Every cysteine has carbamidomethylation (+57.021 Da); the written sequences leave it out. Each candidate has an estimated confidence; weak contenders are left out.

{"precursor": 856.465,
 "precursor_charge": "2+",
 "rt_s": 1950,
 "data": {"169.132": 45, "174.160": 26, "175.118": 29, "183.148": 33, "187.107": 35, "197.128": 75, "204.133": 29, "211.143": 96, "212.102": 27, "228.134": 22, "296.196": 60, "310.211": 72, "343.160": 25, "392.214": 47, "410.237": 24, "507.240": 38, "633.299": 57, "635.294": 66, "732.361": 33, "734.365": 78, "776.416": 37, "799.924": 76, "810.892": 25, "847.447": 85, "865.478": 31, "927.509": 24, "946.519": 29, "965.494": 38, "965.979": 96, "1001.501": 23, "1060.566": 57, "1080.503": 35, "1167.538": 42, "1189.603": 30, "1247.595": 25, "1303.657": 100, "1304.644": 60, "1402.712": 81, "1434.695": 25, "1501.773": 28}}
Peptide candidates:
* IPVVNENVIVQDSTGK, very high, 99%
Calculated monoisotopic mass: 1710.9152 Da | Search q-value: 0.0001
Matched peaks:
y12 1303.66
b2 211.14
y8 847.45
y13 1402.71
y7 734.37
y15^2 799.92
int. PV 197.13
b3 310.21
y6 635.29
int. PVV 296.20
y10 1060.57
y4 392.21
int. PV-CO 169.13
y5 507.24
y2-NH3 187.11
a2 183.15
b8 865.48
y11 1189.60
y2 204.13
y9 946.52
y14 1501.77
int. VNE 343.16
int. PVVN 410.24
int. VQ 228.13

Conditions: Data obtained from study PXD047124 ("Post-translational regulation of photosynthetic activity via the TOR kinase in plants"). In terms of species, the sample is from Nicotiana benthamiana. Conditions of this sample: material: leaf; treatment: biotin labelling; time: 2 h; extract: streptavidin enrichment of biotinylated proteins. Protein digestion was performed with trypsin. Instrument: Q Exactive, HCD.